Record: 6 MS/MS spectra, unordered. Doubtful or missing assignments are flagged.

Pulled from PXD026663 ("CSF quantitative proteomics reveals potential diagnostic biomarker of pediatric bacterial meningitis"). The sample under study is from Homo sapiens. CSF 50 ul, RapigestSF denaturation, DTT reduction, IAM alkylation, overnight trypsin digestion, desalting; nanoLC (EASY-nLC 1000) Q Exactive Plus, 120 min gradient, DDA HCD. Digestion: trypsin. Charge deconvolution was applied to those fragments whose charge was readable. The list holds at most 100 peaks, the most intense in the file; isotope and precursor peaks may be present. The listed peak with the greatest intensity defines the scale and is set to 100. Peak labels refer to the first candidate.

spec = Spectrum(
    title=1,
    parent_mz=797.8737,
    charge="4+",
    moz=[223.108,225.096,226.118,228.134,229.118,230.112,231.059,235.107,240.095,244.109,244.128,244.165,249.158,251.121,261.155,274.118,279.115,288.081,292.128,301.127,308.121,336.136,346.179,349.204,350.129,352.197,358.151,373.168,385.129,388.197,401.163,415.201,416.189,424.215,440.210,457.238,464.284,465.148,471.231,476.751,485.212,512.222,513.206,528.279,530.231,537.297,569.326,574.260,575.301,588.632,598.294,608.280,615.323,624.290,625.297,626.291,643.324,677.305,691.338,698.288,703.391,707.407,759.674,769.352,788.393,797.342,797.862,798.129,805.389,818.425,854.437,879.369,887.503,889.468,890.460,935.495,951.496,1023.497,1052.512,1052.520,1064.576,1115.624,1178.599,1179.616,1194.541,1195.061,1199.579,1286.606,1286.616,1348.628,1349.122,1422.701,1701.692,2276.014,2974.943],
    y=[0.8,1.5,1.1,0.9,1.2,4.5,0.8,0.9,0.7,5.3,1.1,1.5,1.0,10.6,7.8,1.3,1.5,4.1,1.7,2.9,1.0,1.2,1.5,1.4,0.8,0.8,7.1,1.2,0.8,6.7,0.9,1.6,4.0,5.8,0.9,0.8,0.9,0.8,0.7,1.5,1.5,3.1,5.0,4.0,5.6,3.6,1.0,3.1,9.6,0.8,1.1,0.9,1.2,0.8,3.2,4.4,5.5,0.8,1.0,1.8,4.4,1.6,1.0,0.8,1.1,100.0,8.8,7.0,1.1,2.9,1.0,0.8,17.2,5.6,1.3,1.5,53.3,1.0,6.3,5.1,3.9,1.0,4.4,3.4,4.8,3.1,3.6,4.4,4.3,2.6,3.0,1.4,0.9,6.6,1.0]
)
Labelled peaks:
y3 +TTK 349.204
y5 +PE 575.301
y6 +K 703.391
y6++ 352.197
y7 +D 818.425
y8 +A 889.468
y9 +Y 1052.520
y10 +F 1199.579
y11 +S 1286.616
y17++ 1023.497
y19 +DD 2276.014
y20++ +L 1195.061
y23++ +GSY 1348.628
b3 +TLM 346.179
y12-H2O++ 691.338
y23++ 13C 1349.122
Peptide: TLMFGSYLDDEKNW[Dioxidation]GLSFYADKPETTK
Conf.: 0.80
Neutral mass: 3187.466 Da

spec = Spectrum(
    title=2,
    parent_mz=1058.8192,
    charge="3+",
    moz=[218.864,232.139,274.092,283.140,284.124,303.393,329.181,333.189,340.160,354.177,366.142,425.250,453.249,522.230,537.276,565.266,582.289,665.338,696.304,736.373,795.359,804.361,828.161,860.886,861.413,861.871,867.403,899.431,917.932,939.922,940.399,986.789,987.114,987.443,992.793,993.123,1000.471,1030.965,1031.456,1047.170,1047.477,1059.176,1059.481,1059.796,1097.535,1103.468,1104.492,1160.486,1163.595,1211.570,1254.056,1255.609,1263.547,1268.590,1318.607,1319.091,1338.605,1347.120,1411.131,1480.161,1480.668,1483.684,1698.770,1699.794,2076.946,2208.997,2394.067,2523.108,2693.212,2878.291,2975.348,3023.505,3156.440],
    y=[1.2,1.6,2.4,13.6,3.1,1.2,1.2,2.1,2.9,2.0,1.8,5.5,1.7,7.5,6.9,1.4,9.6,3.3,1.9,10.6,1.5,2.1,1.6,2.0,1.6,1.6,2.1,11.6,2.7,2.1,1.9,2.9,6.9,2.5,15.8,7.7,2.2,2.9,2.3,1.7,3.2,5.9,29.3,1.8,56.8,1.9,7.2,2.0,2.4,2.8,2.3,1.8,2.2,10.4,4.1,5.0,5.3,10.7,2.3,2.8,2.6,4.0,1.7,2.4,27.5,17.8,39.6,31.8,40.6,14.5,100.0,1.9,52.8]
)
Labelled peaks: nothing assigned
Peptide: no peptide assigned
Neutral mass: 3173.436 Da

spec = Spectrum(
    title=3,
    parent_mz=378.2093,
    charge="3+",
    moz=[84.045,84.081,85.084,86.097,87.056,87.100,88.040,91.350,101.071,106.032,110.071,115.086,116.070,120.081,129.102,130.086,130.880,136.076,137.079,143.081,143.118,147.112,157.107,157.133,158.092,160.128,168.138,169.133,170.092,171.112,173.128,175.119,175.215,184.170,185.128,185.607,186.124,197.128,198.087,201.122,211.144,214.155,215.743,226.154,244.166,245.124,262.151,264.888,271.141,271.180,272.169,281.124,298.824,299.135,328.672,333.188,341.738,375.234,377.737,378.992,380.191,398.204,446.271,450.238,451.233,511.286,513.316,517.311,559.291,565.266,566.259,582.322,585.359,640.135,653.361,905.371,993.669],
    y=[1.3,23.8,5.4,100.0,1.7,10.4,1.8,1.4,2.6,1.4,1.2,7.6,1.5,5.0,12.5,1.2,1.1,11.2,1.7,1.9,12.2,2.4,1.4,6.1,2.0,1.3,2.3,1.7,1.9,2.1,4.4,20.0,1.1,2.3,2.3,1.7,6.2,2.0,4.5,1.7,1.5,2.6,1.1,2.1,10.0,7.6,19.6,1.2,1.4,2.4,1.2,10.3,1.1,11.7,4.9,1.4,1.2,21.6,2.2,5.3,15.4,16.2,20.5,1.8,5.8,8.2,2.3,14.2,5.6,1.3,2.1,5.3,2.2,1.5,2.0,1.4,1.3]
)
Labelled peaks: nothing assigned
Peptide: none found
Neutral mass: 1131.606 Da

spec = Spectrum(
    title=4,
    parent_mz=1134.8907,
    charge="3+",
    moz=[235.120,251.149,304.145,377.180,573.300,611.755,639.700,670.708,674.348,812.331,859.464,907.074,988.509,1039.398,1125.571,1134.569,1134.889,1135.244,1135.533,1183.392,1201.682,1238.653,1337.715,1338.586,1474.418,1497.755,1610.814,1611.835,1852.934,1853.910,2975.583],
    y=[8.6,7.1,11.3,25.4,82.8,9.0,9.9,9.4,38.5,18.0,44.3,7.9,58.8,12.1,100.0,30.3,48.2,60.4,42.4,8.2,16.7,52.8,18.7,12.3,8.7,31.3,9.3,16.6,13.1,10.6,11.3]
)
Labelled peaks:
y3 +SDR 377.180
y5 +PV 573.300
y6 +T 674.348
y7 +K[Carbamidomethyl] 859.464
y8 +E 988.509
y9 +H 1125.571
y10 +L 1238.653
y11 +V 1337.715
y12 +C[Carbamidomethyl] 1497.755
y15 +NQL 1852.934
b2 +RM[Oxidation] 304.145
b8 1039.398
b11 +LSV 1338.586
b10-NH3++ 611.755
precursor+++ 1134.889
internal-LH 251.149
Peptide: RM[Oxidation]PC[Carbamidomethyl]AEDYLSVVLNQLC[Carbamidomethyl]VLHEK[Carbamidomethyl]TPVSDR
Conf.: 0.65
Alternatives: RM[Oxidation]PC[Carbamidomethyl]AEDYLSVVLNQLC[Carbamidomethyl]VLHE[Carbamidomethyl]KTPVSDR, 0.05
Same sequence; the site is what is uncertain.
Neutral mass: 3401.650 Da

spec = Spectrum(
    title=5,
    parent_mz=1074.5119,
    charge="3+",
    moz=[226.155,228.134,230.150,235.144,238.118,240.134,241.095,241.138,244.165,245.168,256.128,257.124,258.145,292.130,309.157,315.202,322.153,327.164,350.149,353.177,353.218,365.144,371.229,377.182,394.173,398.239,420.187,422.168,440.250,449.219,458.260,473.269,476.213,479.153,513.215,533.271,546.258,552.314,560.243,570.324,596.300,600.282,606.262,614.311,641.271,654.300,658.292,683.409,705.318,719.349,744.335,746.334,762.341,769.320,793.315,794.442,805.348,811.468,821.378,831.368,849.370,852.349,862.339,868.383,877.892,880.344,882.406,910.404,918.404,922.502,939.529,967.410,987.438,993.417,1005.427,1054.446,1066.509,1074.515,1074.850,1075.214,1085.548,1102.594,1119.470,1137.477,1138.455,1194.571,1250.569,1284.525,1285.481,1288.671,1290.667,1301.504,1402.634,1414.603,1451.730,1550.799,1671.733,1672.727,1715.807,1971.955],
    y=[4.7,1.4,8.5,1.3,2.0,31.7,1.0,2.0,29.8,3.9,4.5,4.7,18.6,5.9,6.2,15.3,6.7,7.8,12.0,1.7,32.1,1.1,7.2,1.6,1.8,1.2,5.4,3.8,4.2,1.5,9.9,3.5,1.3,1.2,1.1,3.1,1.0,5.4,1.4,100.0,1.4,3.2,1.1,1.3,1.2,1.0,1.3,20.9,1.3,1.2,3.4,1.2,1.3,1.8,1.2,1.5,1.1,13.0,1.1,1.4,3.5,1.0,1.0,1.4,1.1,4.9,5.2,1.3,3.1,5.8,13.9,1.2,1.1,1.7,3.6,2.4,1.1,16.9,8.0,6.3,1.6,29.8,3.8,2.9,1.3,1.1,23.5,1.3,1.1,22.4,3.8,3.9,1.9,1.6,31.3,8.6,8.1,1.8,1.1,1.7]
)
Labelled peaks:
y2 +PK 244.165
y3 +A 315.202
y5 +GT 473.269
y6 +P 570.324
y7 +L 683.409
y8 +Q 811.468
y9 +Q 939.529
y10 +Y 1102.594
y11 +W 1288.671
y12 +Y 1451.730
y13 +V 1550.799
y17 1971.955
b2 +[Carbamidomethyl]-VT 258.145
b3 +I 371.229
b4 +S 458.260
b6 +C[Carbamidomethyl]S 705.318
b7 +G 762.341
b8 +S 849.370
b11 +SSN 1137.477
b12 +I 1250.569
b16 1671.733
y2-H2O 226.155
y4-H2O 398.239
y5-H2O++ 228.134
y6-H2O 552.314
y8-NH3 794.442
y9-NH3 922.502
b2-H2O 240.134
b3-H2O 353.218
b4-H2O 440.250
b5-H2O 600.282
b7-H2O 744.335
b8-H2O 831.368
b9-H2O 918.404
b10-H2O 1005.427
b11-H2O 1119.470
a2 230.150
a8 821.378
precursor+++ 1074.515
internal-PGT-H2O 238.118
internal-PGT 256.128
internal-QQ 257.124
internal-YQ 292.130
internal-YW-CO 322.153
internal-PGTA 327.164
internal-YW 350.149
internal-SNY 365.144
internal-NYV 377.182
internal-YQQ 420.187
internal-GSNY 422.168
internal-VYW 449.219
internal-YWY 513.215
internal-YQQL 533.271
internal-WYQQ 606.262
internal-YWYQ 641.271
b2-H2O 13C 241.138
y2 13C 245.168
precursor+++ 13C 1074.850
b16 13C 1672.727
Peptide: [Carbamidomethyl]-VTISC[Carbamidomethyl]SGSSSNIGSNYVYWYQQLPGTAPK
Conf.: 0.70
Neutral mass: 3220.514 Da

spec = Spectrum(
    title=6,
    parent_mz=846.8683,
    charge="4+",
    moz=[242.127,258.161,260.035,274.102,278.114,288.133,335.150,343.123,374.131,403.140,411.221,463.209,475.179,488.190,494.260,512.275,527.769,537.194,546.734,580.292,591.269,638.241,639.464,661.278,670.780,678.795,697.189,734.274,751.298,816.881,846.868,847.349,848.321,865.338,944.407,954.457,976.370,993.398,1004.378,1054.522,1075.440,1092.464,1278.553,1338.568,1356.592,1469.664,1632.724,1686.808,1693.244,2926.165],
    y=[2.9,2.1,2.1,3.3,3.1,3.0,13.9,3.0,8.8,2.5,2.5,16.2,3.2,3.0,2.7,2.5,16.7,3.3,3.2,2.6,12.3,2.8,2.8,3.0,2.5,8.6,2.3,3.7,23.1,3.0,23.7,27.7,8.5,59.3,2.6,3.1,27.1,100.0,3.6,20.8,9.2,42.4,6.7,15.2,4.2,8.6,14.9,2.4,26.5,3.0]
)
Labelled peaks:
y2 +C[Carbamidomethyl]R 335.150
y3 +Q 463.209
y4 +Q 591.269
y5 +C[Carbamidomethyl] 751.298
y6 +N 865.338
y7 +Q 993.398
y8 +V 1092.464
y8++ 546.734
y9 +W 1278.553
b8 954.457
b12 1356.592
b12++ 678.795
b13 +L 1469.664
b14 +Y 1632.724
b14++ 816.881
y5-NH3 734.274
y7-NH3 976.370
y8-NH3 1075.440
b12-H2O 1338.568
precursor++++ 846.868
internal-GDT 274.102
internal-YN 278.114
internal-TW 288.133
internal-NSGD 374.131
internal-QNC[Carbamidomethyl] 403.140
Peptide: LSSQC[Carbamidomethyl]LHQN[Deamidated]GETLYNSGDTWVQNC[Carbamidomethyl]QQC[Carbamidomethyl]R
Conf.: 0.80
Neutral mass: 3383.444 Da